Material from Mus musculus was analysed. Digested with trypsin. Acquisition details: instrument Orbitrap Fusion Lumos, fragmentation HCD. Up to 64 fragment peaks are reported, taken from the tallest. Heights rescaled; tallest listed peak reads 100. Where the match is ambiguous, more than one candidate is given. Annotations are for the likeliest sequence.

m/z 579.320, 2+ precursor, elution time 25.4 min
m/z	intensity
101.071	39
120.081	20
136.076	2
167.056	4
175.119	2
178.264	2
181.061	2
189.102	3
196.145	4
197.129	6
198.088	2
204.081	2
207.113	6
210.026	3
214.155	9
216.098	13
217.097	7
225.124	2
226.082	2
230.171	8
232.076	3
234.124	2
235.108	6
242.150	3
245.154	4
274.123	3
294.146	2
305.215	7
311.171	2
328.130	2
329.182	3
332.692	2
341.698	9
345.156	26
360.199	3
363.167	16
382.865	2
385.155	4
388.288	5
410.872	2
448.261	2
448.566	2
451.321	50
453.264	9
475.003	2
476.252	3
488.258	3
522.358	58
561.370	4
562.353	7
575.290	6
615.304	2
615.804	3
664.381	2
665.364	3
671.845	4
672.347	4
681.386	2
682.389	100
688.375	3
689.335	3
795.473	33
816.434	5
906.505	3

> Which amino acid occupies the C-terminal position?
The residue is lysine (K).

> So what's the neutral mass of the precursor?
First m/z − 1.00728, then × 2: 1156.625 Da.

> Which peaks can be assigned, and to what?
101.07 Q immonium, 120.08 F immonium, 198.09 int. SQ-H2O, 204.08 int. C(cam)A-CO, 207.11 a2, 214.16 int. QI-CO, 216.10 int. SQ, 217.10 b2-H2O, 232.08 int. C(cam)A, 235.11 b2, 242.15 int. QI, 274.12 int. IC(cam), 305.22 intact tag, 311.17 int. SQI-H2O, 329.18 int. SQI, 345.16 b3-H2O, 363.17 b3, 451.32 y1, 476.25 b4, 522.36 y2, 664.38 y3-H2O, 665.36 y3-NH3, 682.39 y3, 795.47 y4, 906.51 y5-NH3

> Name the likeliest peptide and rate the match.
FSQIC(cam)AK(tmtpro)
P(correct): 0.98